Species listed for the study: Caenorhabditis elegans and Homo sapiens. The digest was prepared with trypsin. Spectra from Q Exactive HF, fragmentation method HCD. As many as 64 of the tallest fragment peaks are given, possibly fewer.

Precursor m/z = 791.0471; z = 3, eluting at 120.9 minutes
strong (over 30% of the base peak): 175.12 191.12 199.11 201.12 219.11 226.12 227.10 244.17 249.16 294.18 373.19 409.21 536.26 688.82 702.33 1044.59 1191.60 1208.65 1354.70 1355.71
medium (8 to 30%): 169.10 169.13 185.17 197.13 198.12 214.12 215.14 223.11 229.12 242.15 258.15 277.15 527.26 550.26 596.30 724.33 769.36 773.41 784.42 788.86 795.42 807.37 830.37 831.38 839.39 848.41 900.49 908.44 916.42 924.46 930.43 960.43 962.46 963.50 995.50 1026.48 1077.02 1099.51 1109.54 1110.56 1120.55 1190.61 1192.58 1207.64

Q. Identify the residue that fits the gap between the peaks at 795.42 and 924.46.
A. The spacing of 129.04 matches glutamate (E), whose residue mass is 129.04.

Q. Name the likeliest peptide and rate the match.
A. AFTDELREHYNAETATIDFK - very strong, 99%

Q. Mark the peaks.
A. 191.12 is a2; 219.11 is b2; 277.15 is y2-NH3; 294.18 is y2; 409.21 is y3; 550.26 is b9++; 688.82 is b11++; 724.33 is b12++; 788.86 is b13++; 795.42 is y7; 830.37 is b14-H2O++; 839.39 is b14++; 916.42 is b16-H2O++; 924.46 is y8; 962.46 is b8; 995.50 is y9; 1026.48 is y17++; 1077.02 is y18++; 1099.51 is b9; 1109.54 is y10; 1110.56 is y10 iso1

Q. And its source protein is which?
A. Serine or cysteine protease inhibitor (srp-1, G5EE40, Caenorhabditis elegans), residues 107 to 126.

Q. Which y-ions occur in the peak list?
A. y2, y3, y7, y8, y9, y10, y17 and y18.